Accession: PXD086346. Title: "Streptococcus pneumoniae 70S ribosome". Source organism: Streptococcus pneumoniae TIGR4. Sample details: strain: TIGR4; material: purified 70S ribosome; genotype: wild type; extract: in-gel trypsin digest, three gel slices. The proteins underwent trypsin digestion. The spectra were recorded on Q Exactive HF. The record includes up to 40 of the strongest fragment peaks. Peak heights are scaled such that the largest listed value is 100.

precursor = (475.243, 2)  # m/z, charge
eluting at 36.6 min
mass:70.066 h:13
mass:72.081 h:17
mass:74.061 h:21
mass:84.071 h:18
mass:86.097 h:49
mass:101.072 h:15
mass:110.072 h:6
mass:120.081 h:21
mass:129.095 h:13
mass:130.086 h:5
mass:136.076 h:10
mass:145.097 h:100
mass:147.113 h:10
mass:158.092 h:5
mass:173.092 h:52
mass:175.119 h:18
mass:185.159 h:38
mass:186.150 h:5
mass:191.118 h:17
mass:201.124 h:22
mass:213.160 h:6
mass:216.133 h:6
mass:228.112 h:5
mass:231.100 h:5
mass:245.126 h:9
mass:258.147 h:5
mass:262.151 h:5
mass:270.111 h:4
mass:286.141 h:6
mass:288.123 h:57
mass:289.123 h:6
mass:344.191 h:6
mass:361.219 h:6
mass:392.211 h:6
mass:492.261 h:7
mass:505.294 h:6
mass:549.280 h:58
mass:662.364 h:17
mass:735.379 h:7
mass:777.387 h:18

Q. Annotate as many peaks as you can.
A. y1 (175.119) | y2 (262.151) | y3 (361.219) | y4 (492.261) | y5 (549.280) | y6 (662.364) | y7 (777.387) | b2 (173.092) | b3 (288.123) | y1-NH3 (158.092) | y2-NH3 (245.126) | y3-NH3 (344.191) | b3-H2O (270.111) | a1 (74.061) | a2 (145.097) | internal-DIG (286.141) | imm V (72.081) | imm L/I (86.097)

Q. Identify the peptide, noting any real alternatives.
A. TADIGMVSR (confidence 99%)

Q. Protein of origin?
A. Phosphate-binding protein PstS 2 (pstS2, P0C2M5), residues 230 to 238.

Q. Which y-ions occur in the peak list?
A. y1, y2, y3, y4, y5, y6 and y7.

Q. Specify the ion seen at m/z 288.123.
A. It is b3 at m/z 288.123: the first 3 residues (TAD), charge 1+.